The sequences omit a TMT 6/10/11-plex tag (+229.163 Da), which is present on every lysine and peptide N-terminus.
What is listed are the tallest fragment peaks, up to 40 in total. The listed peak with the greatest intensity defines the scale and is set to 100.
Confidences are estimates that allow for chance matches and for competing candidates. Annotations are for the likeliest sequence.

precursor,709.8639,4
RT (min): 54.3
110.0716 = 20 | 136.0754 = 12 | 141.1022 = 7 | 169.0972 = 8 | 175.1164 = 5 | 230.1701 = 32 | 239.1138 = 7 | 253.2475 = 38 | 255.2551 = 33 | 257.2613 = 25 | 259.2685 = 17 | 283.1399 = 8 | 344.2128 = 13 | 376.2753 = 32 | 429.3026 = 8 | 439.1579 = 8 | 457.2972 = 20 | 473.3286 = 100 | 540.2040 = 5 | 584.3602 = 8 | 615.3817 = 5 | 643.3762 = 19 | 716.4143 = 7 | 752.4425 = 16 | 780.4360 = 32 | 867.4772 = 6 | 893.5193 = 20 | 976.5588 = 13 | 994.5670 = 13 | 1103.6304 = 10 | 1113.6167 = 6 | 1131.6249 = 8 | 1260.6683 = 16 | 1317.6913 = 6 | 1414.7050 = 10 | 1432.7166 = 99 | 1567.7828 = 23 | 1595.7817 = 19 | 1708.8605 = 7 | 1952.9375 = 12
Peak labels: 376.2753 -> y1, 473.3286 -> y2, 716.4143 -> y4, 344.2128 -> b1, 457.2972 -> b2, 643.3762 -> b3, 780.4360 -> b4, 893.5193 -> b5, 994.5670 -> b6, 1131.6249 -> b7, 1260.6683 -> b8, 1317.6913 -> b9, 1432.7166 -> b10, 1595.7817 -> b11, 1708.8605 -> b12, 1952.9375 -> b14, 584.3602 -> y3-H2O, 867.4772 -> y6-NH3, 976.5588 -> b6-H2O, 1113.6167 -> b7-H2O, 1414.7050 -> b10-H2O, 429.3026 -> a2, 615.3817 -> a3, 752.4425 -> a4, 1103.6304 -> a7, 1567.7828 -> a11, 141.1022 -> internal PA-CO, 169.0972 -> internal PA, 239.1138 -> internal TH, 283.1399 -> internal PAN, 439.1579 -> internal HEGD, 110.0716 -> H immonium, 136.0754 -> Y immonium, 230.1701 -> cleaved tag
Best hit: NIWHLTHEGDYLEDPANEPK
Assignment confidence: very strong, 99%
Could also be: none
Modified residues: only the fixed ones; Formula: C122[13C]8H192N30[15N]2O39; Calculated mass: 2835.4234 Da; Precursor mass error: +1.1 ppm; Backbone bonds with an ion: 16 of 19; From protein: argininosuccinate synthase (KIW84_054050, A0A9D4WWL8); Protein positions: 260-279; Protein's organism: Pisum sativum

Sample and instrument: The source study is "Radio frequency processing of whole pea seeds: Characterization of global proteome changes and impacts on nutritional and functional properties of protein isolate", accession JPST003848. Taxonomy: Lathyrus oleraceus subsp. oleraceus. Conditions of this sample: material: seed protein isolate. The proteins underwent trypsin digestion. Instrument used: Q Exactive.